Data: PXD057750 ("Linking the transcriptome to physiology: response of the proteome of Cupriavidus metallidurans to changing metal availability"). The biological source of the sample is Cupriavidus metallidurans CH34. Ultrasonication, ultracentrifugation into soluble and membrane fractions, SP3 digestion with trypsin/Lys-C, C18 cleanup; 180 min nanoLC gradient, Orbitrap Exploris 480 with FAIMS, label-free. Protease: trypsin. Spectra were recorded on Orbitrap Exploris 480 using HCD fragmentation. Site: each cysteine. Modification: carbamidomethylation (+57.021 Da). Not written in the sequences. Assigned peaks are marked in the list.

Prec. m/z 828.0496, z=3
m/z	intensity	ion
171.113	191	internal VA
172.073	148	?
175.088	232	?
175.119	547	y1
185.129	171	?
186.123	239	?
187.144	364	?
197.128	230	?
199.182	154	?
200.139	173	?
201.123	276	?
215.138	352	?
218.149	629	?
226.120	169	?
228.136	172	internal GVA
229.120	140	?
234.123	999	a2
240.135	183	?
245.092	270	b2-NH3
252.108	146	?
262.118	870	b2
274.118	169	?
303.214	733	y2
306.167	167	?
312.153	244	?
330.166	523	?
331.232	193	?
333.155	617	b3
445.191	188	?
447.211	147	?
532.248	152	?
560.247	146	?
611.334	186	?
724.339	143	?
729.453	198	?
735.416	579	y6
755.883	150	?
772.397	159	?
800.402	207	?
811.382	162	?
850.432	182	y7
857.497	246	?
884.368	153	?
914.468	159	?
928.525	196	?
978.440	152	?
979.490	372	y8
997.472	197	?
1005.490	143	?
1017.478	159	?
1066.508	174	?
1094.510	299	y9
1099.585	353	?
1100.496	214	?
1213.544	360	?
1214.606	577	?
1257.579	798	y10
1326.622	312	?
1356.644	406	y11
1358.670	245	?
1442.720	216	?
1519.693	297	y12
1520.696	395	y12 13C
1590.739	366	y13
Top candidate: NFAAGMSGGVAYVYDEDGLFDKR [0.99]
Mods: none
Molecular formula: C110H160N28O36S
Matched intensity: 43%
Cleavages seen: 12 of 22
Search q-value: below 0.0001
Species: Cupriavidus metallidurans
Neutral mass: 2481.127 Da
Stretches of unproven order: N1-F2, A4-V10, G18-D21